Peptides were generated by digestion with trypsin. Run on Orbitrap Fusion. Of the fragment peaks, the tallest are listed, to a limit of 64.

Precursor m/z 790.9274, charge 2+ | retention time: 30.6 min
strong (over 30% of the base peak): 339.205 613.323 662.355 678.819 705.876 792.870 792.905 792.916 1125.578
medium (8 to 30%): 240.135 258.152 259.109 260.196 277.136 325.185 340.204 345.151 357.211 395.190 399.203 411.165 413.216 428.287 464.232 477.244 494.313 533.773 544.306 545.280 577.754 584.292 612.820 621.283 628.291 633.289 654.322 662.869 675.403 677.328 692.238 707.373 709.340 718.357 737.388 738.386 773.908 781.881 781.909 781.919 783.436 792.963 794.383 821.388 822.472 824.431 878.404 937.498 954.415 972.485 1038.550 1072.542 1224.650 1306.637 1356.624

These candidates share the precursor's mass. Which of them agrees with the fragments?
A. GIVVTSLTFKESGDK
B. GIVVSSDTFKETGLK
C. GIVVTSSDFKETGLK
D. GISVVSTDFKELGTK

D: GISVVSTDFKELGTK. Ion types: b and y; matched: 1 for A, 6 for B, 5 for C and 10 for D.

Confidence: almost certain, 99%
Assigned peaks:
- y13++, 705.876
- b4-H2O, 339.205
- y10, 1125.578
- y12++, 662.355
- y8, 937.498
- b4, 357.211
- y11++, 612.820
- y6, 675.403
- y7, 822.472
- y11, 1224.650
- p-H2O++, 781.919
- b3-H2O, 240.135
- y9, 1038.550